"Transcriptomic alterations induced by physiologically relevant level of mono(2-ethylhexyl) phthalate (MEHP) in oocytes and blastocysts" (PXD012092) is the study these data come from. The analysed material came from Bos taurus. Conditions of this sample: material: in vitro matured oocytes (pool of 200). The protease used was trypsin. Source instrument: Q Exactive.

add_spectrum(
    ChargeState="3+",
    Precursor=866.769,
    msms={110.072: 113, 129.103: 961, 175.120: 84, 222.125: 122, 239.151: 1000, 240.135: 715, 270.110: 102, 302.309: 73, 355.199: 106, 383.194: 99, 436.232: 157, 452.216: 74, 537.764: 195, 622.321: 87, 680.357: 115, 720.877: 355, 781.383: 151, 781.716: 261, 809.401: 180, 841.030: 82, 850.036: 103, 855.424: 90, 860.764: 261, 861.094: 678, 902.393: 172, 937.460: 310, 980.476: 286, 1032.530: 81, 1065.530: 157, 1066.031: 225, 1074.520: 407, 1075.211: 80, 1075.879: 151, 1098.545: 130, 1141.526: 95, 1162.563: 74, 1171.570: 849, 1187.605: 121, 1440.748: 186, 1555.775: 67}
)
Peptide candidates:
1. QKPDGIFQEDGPVIHQEMIGGFR, 99%
Modifications: none | Neutral mass: 2597.285 Da | Order taken from the database: Q1-K2, P3-D4, G5-I6, F7-E9, G11-V13, M18-I19, G20-F22
Labelled peaks: Imm-H at 110.072, y1 at 175.120, b2-H2O at 239.151, b2-NH3 at 240.135, internal PDG at 270.110, internal PDGI at 383.194, y4 at 436.232, b4-NH3 at 452.216, y9++ at 537.764, b6-NH3 at 622.321, y6 at 680.357, y13++ at 720.877, y21+++ at 781.383, y21+++ M+1 at 781.716, y7 at 809.401, p-H2O+++ at 860.764, p-NH3+++ at 861.094, y8 at 937.460, y17++ at 980.476, y19++ at 1065.530, y19++ M+1 at 1066.031, y9 at 1074.520, b10-NH3 at 1141.526, y21-H2O++ at 1162.563, y21++ at 1171.570, y10 at 1187.605, y13 at 1440.748, y14 at 1555.775